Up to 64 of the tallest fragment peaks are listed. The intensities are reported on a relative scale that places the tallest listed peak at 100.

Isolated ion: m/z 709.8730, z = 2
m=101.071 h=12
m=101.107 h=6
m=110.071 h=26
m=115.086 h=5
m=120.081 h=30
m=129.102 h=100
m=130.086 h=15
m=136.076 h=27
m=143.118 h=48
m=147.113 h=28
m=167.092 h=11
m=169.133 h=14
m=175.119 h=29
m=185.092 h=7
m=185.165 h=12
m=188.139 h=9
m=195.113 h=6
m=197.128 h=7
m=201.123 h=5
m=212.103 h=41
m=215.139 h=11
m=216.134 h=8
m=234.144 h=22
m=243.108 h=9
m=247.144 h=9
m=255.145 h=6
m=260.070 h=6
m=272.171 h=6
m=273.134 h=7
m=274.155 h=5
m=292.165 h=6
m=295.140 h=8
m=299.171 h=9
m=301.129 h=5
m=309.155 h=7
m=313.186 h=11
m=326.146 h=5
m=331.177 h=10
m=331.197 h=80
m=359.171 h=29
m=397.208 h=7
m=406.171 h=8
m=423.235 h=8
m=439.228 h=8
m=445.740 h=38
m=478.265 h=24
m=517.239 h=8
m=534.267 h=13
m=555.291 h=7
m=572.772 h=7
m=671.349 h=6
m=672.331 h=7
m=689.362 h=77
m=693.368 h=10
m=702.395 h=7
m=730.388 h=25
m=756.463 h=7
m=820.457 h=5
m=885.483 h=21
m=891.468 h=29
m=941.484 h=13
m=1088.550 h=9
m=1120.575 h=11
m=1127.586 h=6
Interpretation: KYGGQPVPNFPSK (high, 99%)
Modifications: none | Monoisotopic mass: 1417.7354 Da | Explained intensity: 66% | Protein match: Filamin-A (FLNA, P21333) | Location: 1234-1246 | Residues the ladder does not order: K1-Y2, G3-Q5, P6-V7, P8-N9
Explained peaks: 101.07 [imm. Q], 101.11 [a1], 120.08 [imm. F], 129.10 [y1-H2O], 130.09 [y1-NH3], 136.08 [imm. Y], 147.11 [y1], 169.13 [int. PV-CO], 185.09 [int. PS], 197.13 [int. PV], 212.10 [int. PN], 216.13 [y2-H2O], 234.14 [y2], 243.11 [int. GGQ], 274.16 [b2-H2O], 292.17 [b2], 313.19 [y3-H2O], 331.18 [b3-H2O], 331.20 [y3], 359.17 [int. PNF], 406.17 [int. YGGQ], 478.27 [y4], 517.24 [b5-NH3], 534.27 [b5], 555.29 [y11-H2O++], 671.35 [y6-H2O], 672.33 [y6-NH3], 689.36 [y6], 702.40 [a7], 730.39 [b7], 885.48 [y8], 941.48 [b9], 1088.55 [b10], 1127.59 [y11]

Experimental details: Organism: Homo sapiens. Sample conditions: clinical group: histologically normal; time: adult; material: lung; extract: SDS-PAGE gel protein fractionation; method: gel fractionation, LTQ Orbitrap Velos; fraction: 20. Tandem mass spectra were obtained by HCD.